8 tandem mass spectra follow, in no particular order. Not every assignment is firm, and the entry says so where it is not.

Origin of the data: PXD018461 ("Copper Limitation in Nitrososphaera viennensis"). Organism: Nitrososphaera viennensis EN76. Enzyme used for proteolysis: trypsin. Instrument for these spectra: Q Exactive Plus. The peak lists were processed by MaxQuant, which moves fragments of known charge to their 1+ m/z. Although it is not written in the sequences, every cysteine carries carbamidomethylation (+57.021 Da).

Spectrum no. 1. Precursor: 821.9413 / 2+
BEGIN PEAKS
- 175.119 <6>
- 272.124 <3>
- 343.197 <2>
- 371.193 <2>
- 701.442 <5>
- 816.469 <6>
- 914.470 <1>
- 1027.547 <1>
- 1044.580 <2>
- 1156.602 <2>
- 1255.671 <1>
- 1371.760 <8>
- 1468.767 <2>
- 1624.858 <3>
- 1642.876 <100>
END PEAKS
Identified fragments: 175.119: y1 | 272.124: b3 | 343.197: a4 | 371.193: b4 | 701.442: y6 | 816.469: y7 | 914.470: y8-NH3 | 1027.547: y9-NH3 | 1044.580: y9 | 1156.602: y10-NH3 | 1255.671: y11-NH3 | 1371.760: y12 | 1468.767: b14 | 1642.876: precursor
ID: VGDVVELDDRTGIVR 90%
Chemical formula: C69H119N21O25 | Calculated mass: 1641.8686 Da | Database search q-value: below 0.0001 | Taxon: Nitrososphaera viennensis

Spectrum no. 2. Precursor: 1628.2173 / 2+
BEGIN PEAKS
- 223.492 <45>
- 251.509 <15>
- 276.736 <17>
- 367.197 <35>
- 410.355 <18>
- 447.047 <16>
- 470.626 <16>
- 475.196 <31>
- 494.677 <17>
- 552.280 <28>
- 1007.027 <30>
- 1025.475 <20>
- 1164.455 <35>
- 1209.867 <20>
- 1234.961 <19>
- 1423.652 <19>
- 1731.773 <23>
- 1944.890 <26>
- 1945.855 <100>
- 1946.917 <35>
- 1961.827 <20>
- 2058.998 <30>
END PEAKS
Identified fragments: 367.197: y3 | 475.196: b4 | 552.280: y5 | 1025.475: y10 | 1944.890: y18
ID: M[Oxidation]NNVDSYMNLILTDAEEFNGADVMANYGK 45%; MNNVDSYM[Oxidation]NLILTDAEEFNGADVMANYGK 15%; something unlisted 40%

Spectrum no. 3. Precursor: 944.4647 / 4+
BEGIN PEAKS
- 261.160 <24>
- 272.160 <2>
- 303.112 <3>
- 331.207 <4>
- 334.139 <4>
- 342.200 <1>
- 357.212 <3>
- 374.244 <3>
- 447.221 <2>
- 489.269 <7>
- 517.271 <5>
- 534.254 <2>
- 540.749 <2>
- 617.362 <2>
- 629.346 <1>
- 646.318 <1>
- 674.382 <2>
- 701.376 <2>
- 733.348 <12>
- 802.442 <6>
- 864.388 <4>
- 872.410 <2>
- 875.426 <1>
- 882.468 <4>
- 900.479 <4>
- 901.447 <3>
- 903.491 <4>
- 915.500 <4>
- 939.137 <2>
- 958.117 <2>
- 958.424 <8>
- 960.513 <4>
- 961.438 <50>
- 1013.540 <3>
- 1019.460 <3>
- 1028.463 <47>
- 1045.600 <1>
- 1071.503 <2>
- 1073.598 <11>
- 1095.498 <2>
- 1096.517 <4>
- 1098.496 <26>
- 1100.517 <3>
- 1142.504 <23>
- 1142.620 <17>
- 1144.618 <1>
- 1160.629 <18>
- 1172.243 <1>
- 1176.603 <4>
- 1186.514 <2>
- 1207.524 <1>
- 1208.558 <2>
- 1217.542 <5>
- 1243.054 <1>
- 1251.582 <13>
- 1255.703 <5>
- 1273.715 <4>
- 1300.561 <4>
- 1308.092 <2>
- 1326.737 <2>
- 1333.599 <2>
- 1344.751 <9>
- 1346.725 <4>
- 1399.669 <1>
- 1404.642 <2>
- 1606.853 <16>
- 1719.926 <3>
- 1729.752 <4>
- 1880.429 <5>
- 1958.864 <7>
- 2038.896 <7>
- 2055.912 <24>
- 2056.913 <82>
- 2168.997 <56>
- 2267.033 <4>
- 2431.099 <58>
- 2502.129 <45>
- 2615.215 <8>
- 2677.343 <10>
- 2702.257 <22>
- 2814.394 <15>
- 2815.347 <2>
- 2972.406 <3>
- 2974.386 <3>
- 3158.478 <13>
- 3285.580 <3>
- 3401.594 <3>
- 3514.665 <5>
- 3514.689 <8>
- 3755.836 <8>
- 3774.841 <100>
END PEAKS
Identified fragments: 261.160: b2 | 272.160: int(TGL) | 331.207: y3 | 334.139: int(AFD) | 342.200: int(LLD) | 357.212: int(LDK) | 374.244: b3 | 447.221: int(LAFD) | 489.269: b4 | 517.271: y5 | 540.749: y10-H2O^2+ | 617.362: b5 | 646.318: y6 | 674.382: b6 | 733.348: y7 | 802.442: b7 | 864.388: y8 | 872.410: y24^3+ | 900.479: b17-NH3^2+ | 903.491: b8 | 958.117: y27^3+ | 960.513: b9 | 961.438: y9 | 1019.460: y19-H2O^2+ | 1028.463: y19^2+ | 1045.600: a10 | 1073.598: b10 | 1098.496: y10 | 1142.504: y21^2+ | 1142.620: b11-H2O | 1160.629: b11 | 1172.243: y33^3+ | 1207.524: y22-NH3^2+ | 1243.054: y23-NH3^2+ | 1251.582: y23^2+ | 1255.703: b12-H2O | 1273.715: b12 | 1300.561: y12 | 1326.737: b13-H2O | 1344.751: b13 | 1399.669: y26-NH3^2+ | 1606.853: b15 | 1719.926: b16 | 1729.752: y16 | 1958.864: y18 | 2038.896: y19-NH3 | 2055.912: y19 | 2168.997: y20 | 2431.099: y22 | 2502.129: y23 | 2615.215: y24 | 2677.343: b25 | 2702.257: y25 | 2814.394: b26 | 2815.347: y26 | 3158.478: y30 | 3401.594: y32 | 3514.689: y33 | 3774.841: precursor
ID: FLLDKGQTGLSLAFDLPTQTGRDSDHPMSEGEVGR 99%
Chemical formula: C162H256N46O56S | Calculated mass: 3773.8319 Da | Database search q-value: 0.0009 | Taxon: Nitrososphaera viennensis

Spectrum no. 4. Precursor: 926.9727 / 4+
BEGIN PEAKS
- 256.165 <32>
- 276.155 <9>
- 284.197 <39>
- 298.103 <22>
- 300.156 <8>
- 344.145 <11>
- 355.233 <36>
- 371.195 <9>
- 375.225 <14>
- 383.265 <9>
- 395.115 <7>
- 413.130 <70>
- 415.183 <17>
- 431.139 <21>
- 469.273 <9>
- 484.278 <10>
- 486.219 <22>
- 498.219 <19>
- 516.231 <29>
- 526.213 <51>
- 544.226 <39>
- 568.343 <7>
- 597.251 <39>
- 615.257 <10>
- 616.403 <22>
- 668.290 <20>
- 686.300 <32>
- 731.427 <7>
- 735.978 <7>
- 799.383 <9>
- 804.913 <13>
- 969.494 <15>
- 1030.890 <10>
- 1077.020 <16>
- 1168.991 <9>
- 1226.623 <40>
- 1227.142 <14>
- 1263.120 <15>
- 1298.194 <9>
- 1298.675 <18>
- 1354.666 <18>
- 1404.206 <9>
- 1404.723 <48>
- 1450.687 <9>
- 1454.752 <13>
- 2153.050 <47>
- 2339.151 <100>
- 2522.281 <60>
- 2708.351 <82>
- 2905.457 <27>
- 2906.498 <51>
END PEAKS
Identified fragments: 256.165: int(LAA) | 276.155: y2 | 284.197: int(AIV) | 298.103: b3-H2O | 300.156: int(DLA) | 344.145: int(DDL) | 355.233: int(AAIV) | 371.195: int(DLAA) | 375.225: y3 | 383.265: int(AIVV) | 413.130: b4-H2O | 415.183: int(ADDL) | 431.139: b4 | 516.231: a5 | 526.213: b5-H2O | 544.226: b5 | 597.251: b6-H2O | 615.257: b6 | 616.403: y5 | 668.290: b7-H2O | 686.300: b7 | 731.427: y6 | 799.383: b8 | 804.913: y14^2+ | 969.494: y27^3+ | 1030.890: y29^3+ | 1077.020: y19^2+ | 1226.623: y22^2+ | 1354.666: y25^2+ | 1404.206: y26^2+ | 2153.050: y19 | 2339.151: y21 | 2708.351: y25 | 2906.498: y27
ID: EADDLAAIVVNAALSVAEKTDGGFRMDVDDIKVEK 90%
Chemical formula: C159H262N42O57S | Calculated mass: 3703.8615 Da | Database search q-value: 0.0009 | Taxon: Nitrososphaera viennensis

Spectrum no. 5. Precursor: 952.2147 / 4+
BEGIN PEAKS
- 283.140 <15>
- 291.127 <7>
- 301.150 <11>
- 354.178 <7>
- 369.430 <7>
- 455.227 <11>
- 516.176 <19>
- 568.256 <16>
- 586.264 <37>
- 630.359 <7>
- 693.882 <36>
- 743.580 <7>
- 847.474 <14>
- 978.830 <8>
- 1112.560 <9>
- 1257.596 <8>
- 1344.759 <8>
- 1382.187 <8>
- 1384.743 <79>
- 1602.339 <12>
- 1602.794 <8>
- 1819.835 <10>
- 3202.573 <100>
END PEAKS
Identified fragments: 283.140: b4-H2O | 301.150: b4 | 354.178: b5-H2O | 455.227: b6-H2O | 586.264: b7-H2O | 847.474: y7 | 1384.743: y12 | 3202.573: y28
ID: AGATATMPVMDAFWGDRMGQLVDPFGHVWSVATRK 60%; something unlisted 40%

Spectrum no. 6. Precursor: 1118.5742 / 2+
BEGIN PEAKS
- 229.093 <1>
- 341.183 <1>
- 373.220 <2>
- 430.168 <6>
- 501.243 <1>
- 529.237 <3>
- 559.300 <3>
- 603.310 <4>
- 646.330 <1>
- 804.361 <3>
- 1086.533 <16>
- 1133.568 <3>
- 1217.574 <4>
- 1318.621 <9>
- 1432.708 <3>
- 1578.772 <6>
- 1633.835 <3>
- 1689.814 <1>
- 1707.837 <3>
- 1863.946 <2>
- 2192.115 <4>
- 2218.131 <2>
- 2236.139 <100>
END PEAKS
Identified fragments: 341.183: b4-H2O | 373.220: y3 | 603.310: y5 | 1633.835: b16 | 1863.946: b18 | 2236.139: precursor
ID: SISALVAAALYAACRDTETPR 60%; something unlisted 40%

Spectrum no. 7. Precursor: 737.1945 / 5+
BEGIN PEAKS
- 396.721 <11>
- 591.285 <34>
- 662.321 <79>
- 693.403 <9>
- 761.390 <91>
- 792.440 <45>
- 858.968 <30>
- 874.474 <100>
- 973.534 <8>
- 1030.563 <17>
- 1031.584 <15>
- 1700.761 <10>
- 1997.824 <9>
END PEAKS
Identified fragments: 591.285: y5 | 662.321: y6 | 693.403: y13^2+ | 761.390: y7 | 874.474: y8 | 973.534: y9 | 1030.563: y10 | 1031.584: b10
ID: IGPTDALLHLSQITDDYLKSDVKQGVIVANQSSR 60%; something unlisted 40%

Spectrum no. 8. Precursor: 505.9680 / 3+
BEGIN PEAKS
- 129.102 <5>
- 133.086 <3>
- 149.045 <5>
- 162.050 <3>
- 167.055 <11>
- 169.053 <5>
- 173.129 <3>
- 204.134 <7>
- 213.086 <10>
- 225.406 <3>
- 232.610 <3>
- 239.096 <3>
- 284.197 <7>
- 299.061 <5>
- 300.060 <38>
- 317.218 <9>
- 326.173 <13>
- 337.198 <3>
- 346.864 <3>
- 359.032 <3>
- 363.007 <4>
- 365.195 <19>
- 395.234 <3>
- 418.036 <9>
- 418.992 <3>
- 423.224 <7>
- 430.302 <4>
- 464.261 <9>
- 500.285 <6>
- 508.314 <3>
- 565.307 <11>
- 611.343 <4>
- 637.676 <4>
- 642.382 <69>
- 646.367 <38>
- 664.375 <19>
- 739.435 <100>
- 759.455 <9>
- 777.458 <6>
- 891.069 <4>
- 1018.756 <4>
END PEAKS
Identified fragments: 129.102: a2 | 204.134: y2 | 213.086: int(PD) | 284.197: int(ILG) | 317.218: y3 | 326.173: int(PDI) | 337.198: a4 | 365.195: b4 | 423.224: int(LPPD) | 430.302: y4 | 464.261: b5 | 642.382: y6 | 646.367: b7-H2O | 664.375: b7 | 739.435: y7 | 759.455: b8-H2O | 777.458: b8
ID: VGAHVVTLPPDILGK 99%
Chemical formula: C70H118N18O19 | Calculated mass: 1514.8821 Da | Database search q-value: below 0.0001 | Taxon: Nitrososphaera viennensis